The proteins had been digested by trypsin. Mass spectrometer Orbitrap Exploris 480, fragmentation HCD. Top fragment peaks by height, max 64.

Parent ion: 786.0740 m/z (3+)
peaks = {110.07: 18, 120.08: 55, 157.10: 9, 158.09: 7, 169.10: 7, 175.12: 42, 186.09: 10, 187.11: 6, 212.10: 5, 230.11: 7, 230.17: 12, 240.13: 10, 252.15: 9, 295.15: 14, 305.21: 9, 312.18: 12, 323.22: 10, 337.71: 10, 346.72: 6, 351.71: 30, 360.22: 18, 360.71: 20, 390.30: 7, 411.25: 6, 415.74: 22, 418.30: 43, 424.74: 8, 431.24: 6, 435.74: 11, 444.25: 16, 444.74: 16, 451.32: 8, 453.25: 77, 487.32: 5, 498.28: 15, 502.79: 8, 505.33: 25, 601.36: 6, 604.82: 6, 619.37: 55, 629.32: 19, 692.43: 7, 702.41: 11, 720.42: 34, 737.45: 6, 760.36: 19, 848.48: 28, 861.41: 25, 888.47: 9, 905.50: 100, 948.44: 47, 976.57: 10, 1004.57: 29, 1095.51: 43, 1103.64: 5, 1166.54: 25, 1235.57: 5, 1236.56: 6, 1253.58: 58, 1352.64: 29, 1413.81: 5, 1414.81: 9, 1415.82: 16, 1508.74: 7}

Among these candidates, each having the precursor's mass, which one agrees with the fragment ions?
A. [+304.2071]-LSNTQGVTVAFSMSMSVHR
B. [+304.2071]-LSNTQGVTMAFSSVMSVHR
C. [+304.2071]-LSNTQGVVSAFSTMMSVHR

The answer is C, [+304.2071]-LSNTQGVVSAFSTMMSVHR. Matched b and y ions per candidate: 14 for A, 14 for B and 21 for C.

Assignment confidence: 99%
Interpreted peaks: y(1) +R 175.12 | y(2) +H 312.18 | y(3) +V 411.25 | y(4) +S 498.28 | y(5) +M 629.32 | y(6) +M 760.36 | y(7) +T 861.41 | y(8) +S 948.44 | y(9) +F 1095.51 | y(10) +A 1166.54 | y(11) +S 1253.58 | y(12) +V 1352.64 | y(14) +GV 1508.74 | b(1) +[+304.2071]-L 418.30 | b(2) +S 505.33 | b(3) +N 619.37 | b(4) +T 720.42 | b(5) +Q 848.48 | b(6) +G 905.50 | b(7) +V 1004.57 | b(8) +V 1103.64 | y(1)-NH3 158.09 | y(2)-NH3 295.15 | y(11)-H2O 1235.57 | y(11)-NH3 1236.56 | b(2)-H2O 487.32 | b(3)-H2O 601.36 | b(4)-H2O 702.41 | b(6)-NH3 888.47 | a(1) 390.30 | a(4) 692.43 | a(7) 976.57 | internal-GV 157.10 | internal-VS-H2O 169.10 | internal-QG 186.09 | internal-VS 187.11 | internal-TQ-H2O 212.10 | internal-TQ 230.11 | immonium H 110.07 | immonium F 120.08 | whole tag 305.21